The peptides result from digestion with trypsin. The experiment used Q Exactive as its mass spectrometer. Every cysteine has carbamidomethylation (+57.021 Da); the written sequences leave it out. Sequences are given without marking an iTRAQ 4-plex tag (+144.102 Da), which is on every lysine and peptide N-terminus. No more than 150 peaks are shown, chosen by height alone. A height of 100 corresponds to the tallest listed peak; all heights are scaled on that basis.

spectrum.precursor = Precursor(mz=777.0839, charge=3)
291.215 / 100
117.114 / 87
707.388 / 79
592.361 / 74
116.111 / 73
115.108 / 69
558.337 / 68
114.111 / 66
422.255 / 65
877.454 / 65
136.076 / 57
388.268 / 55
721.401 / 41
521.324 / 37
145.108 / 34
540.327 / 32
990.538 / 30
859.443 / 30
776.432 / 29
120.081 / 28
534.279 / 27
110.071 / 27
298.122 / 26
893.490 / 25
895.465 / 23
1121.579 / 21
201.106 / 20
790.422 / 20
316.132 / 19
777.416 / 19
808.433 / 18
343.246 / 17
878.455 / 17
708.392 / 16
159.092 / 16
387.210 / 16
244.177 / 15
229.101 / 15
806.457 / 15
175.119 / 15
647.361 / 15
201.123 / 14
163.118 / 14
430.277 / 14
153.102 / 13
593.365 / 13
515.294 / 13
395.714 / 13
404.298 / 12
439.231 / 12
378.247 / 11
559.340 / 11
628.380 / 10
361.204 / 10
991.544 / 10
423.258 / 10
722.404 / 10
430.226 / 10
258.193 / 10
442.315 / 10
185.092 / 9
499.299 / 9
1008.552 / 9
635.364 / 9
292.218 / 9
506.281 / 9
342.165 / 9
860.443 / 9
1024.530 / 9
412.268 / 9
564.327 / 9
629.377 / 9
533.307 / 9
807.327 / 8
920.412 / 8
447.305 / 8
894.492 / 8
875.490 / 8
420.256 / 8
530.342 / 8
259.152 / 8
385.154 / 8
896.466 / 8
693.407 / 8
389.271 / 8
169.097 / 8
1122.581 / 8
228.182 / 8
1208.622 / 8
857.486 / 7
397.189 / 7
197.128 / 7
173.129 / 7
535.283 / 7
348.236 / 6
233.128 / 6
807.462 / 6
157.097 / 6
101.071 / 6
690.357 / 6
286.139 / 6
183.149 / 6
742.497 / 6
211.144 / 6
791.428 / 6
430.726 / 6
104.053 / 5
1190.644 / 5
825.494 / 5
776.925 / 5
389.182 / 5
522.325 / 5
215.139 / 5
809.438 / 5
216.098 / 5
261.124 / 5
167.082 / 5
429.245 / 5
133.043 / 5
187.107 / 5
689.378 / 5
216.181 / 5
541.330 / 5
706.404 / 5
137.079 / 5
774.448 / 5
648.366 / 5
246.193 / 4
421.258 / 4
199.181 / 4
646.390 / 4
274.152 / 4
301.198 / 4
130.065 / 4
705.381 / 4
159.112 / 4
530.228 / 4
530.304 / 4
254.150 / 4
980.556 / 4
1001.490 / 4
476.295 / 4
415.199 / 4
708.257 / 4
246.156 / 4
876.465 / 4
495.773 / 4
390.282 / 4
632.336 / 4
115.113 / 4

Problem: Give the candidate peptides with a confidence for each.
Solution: VVSQYSSLLSPMSVN[+0.9840]AVMK, 99%

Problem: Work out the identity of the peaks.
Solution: Q immonium at 101.071 | M immonium at 104.053 | tag reporter at 114.111 | tag reporter at 115.108 | tag reporter at 115.113 | tag reporter at 116.111 | tag reporter at 117.114 | Y immonium at 136.076 | Y immonium isotope at 137.079 | whole tag at 145.108 | SP-CO internal at 157.097 | VS-CO internal at 159.112 | SP-H2O internal at 167.082 | VS-H2O internal at 169.097 | SL-CO internal at 173.129 | SP internal at 185.092 | VS internal at 187.107 | PM-CO internal at 201.106 | SL internal at 201.123 | SQ internal at 216.098 | a1 at 216.181 | PM internal at 229.101 | b1 at 244.177 | VN[+0.9840]A internal at 286.139 | y1 at 291.215 | y1 isotope at 292.218 | SPM-H2O internal at 298.122 | SPM internal at 316.132 | b2 at 343.246 | b3-H2O at 412.268 | PMSV internal at 415.199 | y2 at 422.255 | y2 isotope at 423.258 | b3 at 430.277 | y3 at 521.324 | y3 isotope at 522.325 | PMSVN[+0.9840] internal at 530.228 | a4 at 530.342 | b4-H2O at 540.327 | b4-H2O isotope at 541.330 | b4 at 558.337 | b4 isotope at 559.340 | y4 at 592.361 | y4 isotope at 593.365 | y5-NH3 at 690.357 | a5 at 693.407 | y5 at 707.388 | y5 isotope at 708.392 | b5 at 721.401 | b5 isotope at 722.404 | b6-H2O at 790.422 | b6-H2O isotope at 791.428 | y6 at 806.457 | y6 isotope at 807.462 | b6 at 808.433 | b6 isotope at 809.438 | y7-NH3 at 876.465 | b7-H2O at 877.454 | b7-H2O isotope at 878.455 | y7 at 893.490 | y7 isotope at 894.492 | b7 at 895.465 | b7 isotope at 896.466 | a8 at 980.556 | b8-H2O at 990.538 | b8-H2O isotope at 991.544 | b8 at 1008.552 | y8 at 1024.530 | y9 at 1121.579 | y9 isotope at 1122.581 | b10-H2O at 1190.644 | y10 at 1208.622

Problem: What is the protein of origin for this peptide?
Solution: T-complex protein 1 subunit delta (Cct4, P80315), residues 175 to 193.

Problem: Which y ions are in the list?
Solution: y1, y2, y3, y4, y5, y6, y7, y8, y9 and y10.

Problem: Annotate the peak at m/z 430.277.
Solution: Ion b3 is the peak at m/z 430.277: the first 3 residues (VVS), charge 1+.

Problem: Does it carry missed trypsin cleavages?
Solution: No, none.